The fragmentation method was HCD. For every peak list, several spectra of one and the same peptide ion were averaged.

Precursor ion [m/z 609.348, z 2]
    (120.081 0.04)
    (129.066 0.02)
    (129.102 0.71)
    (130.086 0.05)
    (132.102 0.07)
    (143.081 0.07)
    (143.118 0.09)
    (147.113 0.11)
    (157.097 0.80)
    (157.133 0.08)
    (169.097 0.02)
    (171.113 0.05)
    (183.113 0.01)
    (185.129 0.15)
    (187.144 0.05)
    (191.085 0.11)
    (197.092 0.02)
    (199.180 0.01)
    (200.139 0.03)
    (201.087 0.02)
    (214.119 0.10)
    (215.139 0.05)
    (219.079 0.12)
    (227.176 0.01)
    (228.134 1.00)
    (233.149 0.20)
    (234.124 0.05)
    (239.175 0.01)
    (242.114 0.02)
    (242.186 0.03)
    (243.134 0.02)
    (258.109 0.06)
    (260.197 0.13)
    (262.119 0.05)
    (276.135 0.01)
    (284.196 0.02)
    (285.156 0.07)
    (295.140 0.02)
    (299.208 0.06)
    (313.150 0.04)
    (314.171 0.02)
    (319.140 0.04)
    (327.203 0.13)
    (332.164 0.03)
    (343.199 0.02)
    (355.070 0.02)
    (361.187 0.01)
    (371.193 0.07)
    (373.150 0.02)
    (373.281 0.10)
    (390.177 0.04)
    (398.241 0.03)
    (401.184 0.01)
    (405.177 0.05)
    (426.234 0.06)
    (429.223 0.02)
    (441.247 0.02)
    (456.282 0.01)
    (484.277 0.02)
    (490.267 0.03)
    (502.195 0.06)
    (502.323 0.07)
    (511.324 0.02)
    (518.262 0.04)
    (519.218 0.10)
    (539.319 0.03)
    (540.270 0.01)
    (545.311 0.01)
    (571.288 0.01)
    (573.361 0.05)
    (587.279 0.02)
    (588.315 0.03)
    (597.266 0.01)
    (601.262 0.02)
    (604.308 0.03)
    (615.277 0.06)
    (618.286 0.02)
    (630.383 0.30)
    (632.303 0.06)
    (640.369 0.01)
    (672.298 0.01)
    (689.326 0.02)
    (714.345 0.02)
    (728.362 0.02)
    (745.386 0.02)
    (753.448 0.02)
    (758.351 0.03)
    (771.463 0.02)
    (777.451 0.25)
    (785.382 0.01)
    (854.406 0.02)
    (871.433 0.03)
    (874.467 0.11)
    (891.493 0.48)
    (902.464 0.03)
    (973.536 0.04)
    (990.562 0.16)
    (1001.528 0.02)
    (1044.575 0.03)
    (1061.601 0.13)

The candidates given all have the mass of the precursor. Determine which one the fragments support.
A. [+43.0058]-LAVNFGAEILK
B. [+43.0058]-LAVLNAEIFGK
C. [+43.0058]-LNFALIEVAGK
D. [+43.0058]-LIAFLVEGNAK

Final answer: A, [+43.0058]-LAVNFGAEILK. Matched ions (b and y): 15 for A, 7 for B, 3 for C and 4 for D.

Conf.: confident
Peak identities:
- y1 +K, 147.113
- y2 +L, 260.197
- y3 +I, 373.281
- y4 +E, 502.323
- y5 +A, 573.361
- y6 +G, 630.383
- y7 +F, 777.451
- y8 +N, 891.493
- y9 +V, 990.562
- y10 +A, 1061.601
- b1 +[+43.0058]-L, 157.097
- b2 +A, 228.134
- b3 +V, 327.203
- b4 +N, 441.247
- b5 +F, 588.315
- y1-NH3, 130.086
- y2-H2O, 242.186
- y8-NH3, 874.467
- y9-NH3, 973.536
- y10-NH3, 1044.575
- b5-NH3, 571.288
- a1, 129.102
- a2, 200.139
- a3, 299.208
- int GA, 129.066
- int AV-CO, 143.118
- int AV, 171.113
- int IL-CO, 199.180
- int AE, 201.087
- int VN, 214.119
- int EI-CO, 215.139
- int IL, 227.176
- int NF-CO, 234.124
- int EI, 243.134
- int GAE, 258.109
- int NF, 262.119
- int FGA, 276.135
- int AVN, 285.156
- int AEI, 314.171
- int NFG, 319.140
- int VNF, 361.187
- int GAEI, 371.193
- int NFGA, 390.177
- int FGAE, 405.177
- imm F, 120.081